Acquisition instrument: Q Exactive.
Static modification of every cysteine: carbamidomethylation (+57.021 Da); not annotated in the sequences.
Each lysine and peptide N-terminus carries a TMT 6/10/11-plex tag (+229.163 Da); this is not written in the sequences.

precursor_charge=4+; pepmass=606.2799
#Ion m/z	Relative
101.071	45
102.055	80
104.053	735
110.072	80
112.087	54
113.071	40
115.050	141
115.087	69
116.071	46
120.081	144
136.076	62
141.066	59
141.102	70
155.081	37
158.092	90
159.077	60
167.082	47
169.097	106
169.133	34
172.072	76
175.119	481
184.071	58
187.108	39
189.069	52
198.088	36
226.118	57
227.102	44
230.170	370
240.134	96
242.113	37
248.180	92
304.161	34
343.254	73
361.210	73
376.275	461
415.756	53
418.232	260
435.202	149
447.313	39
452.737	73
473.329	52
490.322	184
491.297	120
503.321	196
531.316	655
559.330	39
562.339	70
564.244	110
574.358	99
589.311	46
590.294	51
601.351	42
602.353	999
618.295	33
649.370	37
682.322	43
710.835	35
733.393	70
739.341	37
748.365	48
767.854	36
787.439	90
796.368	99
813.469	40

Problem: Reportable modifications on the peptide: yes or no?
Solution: Yes. On the peptide: phosphorylation on S12.

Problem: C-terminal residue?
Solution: Arginine, written R.

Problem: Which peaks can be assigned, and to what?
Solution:
- Imm-E, 102.055
- Imm-M, 104.053
- Imm-R-NH3, 112.087
- internal GG, 115.050
- Imm-F, 120.081
- y1-NH3, 158.092
- internal GGG, 172.072
- y1, 175.119
- internal MG, 189.069
- tag ion, 230.170
- y2, 304.161
- b1, 361.210
- b2, 418.232
- y3, 435.202
- y7++, 452.737
- a3, 503.321
- b3, 531.316
- y4, 564.244
- a4, 574.358
- b4, 602.353
- y10-H3PO4++, 618.295
- y12-H3PO4++, 682.322
- y13-H3PO4++, 710.835
- b5, 733.393
- y14-H3PO4++, 739.341
- y6, 748.365
- y15-H3PO4++, 767.854
- y16-H3PO4++, 796.368

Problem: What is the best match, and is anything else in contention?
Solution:
* MGLAMGGGGGAS(+79.97)FDRAIEMER - 99%